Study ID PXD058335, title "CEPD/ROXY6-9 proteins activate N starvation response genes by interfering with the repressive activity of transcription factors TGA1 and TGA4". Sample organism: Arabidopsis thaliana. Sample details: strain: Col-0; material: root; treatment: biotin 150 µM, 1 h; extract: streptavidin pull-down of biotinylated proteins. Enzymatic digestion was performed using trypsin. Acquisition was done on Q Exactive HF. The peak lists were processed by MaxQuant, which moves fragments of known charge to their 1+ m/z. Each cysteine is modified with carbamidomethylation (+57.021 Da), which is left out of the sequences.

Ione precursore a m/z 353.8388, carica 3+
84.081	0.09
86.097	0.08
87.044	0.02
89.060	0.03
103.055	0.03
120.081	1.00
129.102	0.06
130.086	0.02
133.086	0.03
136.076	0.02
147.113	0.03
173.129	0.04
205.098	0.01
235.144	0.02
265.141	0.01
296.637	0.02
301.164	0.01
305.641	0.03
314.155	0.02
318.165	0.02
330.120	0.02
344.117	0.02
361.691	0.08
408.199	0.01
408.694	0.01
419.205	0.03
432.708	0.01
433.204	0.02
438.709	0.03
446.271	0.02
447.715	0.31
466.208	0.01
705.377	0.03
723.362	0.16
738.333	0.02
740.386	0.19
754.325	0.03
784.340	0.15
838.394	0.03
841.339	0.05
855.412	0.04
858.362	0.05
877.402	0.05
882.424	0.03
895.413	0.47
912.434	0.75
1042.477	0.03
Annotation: 84.08 is immonium K-NH3, 86.10 is immonium L/I, 120.08 is immonium F, 129.10 is y1-H2O+, 130.09 is y1-NH3+, 147.11 is y1+, 205.10 is b2+, 305.64 is y5-NH3++, 314.16 is y5++, 361.69 is y6-H2O++, 419.21 is y7-H2O++, 433.20 is b4+, 447.72 is y8-H2O++, 723.36 is y6-NH3+, 740.39 is y6+, 838.39 is y7-NH3+, 855.41 is y7+, 895.41 is y8-NH3+, 912.43 is y8+
Ranking: {"FGDISELIK and a calcium ion in place of two protons (+37.947 Da), position not fixed by the fragments": "90%"}
Observed mass: 1058.495 Da